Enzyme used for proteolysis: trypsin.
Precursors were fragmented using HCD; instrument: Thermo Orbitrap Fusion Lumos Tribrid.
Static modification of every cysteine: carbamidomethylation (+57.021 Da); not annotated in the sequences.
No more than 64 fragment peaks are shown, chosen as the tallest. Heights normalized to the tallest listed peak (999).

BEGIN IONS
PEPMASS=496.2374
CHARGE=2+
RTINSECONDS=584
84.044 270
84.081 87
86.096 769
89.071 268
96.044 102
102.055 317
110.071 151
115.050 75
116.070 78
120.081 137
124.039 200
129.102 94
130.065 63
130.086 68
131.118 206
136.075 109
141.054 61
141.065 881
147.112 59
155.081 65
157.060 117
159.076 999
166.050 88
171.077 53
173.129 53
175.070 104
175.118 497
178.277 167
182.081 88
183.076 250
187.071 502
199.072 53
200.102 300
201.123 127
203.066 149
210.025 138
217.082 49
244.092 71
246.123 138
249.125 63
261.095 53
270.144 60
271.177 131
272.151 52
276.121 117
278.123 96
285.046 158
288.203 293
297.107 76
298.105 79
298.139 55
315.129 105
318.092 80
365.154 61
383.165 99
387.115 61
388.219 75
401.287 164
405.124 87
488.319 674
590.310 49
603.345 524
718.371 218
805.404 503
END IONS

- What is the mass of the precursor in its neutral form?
  (m/z − 1.00728) × 2 = 990.460 Da.

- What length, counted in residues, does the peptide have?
  Peptide length = 9 residues.

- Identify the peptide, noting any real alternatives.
  GESDDSILR - 99%

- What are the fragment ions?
  84.044: Imm-E-18
86.096: Imm-L/I
102.055: Imm-E
159.076: a(2)
173.129: SI-28 internal
175.070: SD-28 internal
175.118: y(1)
187.071: b(2)
199.072: ES-18 internal
201.123: SI internal
203.066: SD internal
217.082: ES internal
271.177: y(2)-17
288.203: y(2)
318.092: SDD internal
401.287: y(3)
405.124: SDDS internal
488.319: y(4)
603.345: y(5)
718.371: y(6)
805.404: y(7)

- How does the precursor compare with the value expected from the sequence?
  Since the calculated m/z is 496.2382, the error works out to -1.6 ppm.